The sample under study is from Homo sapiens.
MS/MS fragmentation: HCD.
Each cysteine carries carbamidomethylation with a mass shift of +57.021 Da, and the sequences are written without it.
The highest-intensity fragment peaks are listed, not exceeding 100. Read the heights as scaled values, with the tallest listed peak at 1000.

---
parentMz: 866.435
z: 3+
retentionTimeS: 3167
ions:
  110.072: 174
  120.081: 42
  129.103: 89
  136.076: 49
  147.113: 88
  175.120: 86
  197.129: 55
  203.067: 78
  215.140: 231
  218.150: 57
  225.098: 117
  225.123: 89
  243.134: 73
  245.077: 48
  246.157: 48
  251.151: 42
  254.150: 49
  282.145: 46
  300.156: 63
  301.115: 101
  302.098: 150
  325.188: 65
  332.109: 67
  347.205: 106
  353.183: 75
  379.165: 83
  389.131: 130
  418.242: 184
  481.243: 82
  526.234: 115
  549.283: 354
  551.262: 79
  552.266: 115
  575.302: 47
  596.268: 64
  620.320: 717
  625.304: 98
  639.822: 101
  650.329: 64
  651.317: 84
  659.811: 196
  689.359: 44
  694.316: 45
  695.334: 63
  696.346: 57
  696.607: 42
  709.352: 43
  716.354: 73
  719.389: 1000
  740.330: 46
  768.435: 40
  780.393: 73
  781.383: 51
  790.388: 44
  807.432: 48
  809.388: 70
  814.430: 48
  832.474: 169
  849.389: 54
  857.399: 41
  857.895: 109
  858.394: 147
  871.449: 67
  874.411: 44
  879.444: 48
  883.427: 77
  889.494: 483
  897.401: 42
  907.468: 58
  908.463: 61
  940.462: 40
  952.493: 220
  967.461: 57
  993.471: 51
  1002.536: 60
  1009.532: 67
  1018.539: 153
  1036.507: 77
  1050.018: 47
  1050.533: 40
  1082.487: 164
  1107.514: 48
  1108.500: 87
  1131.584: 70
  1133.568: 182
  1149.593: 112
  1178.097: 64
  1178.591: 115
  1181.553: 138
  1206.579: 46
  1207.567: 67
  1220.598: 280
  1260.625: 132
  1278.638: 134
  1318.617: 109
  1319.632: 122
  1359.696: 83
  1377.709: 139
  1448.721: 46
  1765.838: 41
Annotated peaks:
- 175.120: y1
- 246.157: y2
- 347.205: y3
- 418.242: y4
- 549.283: y5
- 620.320: y6
- 719.389: y7
- 832.474: y8
- 889.494: y9
- 1018.539: y10
- 1133.568: y11
- 1220.598: y12
- 1448.721: y14
- 1178.097: y23^2+
- 243.134: b2
- 300.156: b3
- 907.468: b9
- 1149.593: b11
- 575.302: b11^2+
- 1278.638: b12
- 639.822: b12^2+
- 1377.709: b13
- 689.359: b13^2+
- 790.388: b15^2+
- 1765.838: b17
- 883.427: b17^2+
- 225.123: b2-H2O
- 282.145: b3-H2O
- 353.183: b4-H2O
- 481.243: b5-H2O
- 1002.536: b10-H2O
- 1131.584: b11-H2O
- 1260.625: b12-H2O
- 1359.696: b13-H2O
- 781.383: b15-H2O^2+
- 874.411: b17-H2O^2+
- 215.140: a2
- 203.067: internal SD
- 225.098: internal SH
- 245.077: internal DE
- 251.151: internal HL
- 302.098: internal DEG
- 332.109: internal SDE
- 389.131: internal SDEG
- 110.072: H immonium
- 908.463: b9 M+1
- 1178.591: y23^2+ M+1
Suggested sequence: ELGAQAISHLEEVSDEGIVAMATAR [very high, 99%]
Modified residues: none
Matched intensity: 63%
Residues the ladder does not order: E1-L2, A4-H9, L10-E11